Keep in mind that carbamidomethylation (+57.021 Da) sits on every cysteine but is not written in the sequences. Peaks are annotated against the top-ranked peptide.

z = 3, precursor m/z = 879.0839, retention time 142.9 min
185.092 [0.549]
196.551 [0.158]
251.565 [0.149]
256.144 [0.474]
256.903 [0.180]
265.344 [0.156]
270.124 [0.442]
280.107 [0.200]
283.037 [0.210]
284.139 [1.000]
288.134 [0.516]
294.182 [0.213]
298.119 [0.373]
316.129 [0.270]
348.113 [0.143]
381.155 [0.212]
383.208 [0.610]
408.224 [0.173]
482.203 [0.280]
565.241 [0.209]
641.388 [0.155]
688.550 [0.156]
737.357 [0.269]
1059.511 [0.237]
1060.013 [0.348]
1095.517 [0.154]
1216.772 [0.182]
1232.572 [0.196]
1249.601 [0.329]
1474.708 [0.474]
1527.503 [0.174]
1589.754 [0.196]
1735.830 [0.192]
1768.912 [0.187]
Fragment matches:
ion	m/z
internal PWV	383.21
a2	288.13
y12	1474.71
b2-H2O	298.12
y17²⁺ M+1	1060.01
y10	1249.60
b2	316.13
y6	737.36
y17²⁺	1059.51
y2	294.18
y10-NH3	1232.57
y14	1735.83
y3	408.22
y9-NH3	1095.52
Likeliest peptide: EWTTPWVFNPQHFLDQNSNFK
Confidence in the match: 0.90
Formula: C124H167N31O34
Calculated monoisotopic mass: 2634.2292 Da
Intensity explained: 45%
Protein match: Cytochrome P450, family 2, subfamily Y, polypeptide 3 (LOC115575969, A0A671WT51)
Taxon: Sparus aurata
Neutral mass: 2634.230 Da

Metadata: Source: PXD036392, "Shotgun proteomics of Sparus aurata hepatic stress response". Species sampled: Sparus aurata. Experimental condition: material: liver; trial: hypoxia; time: 48 h. For digestion, trypsin was used. The experiment used Q Exactive as its mass spectrometer.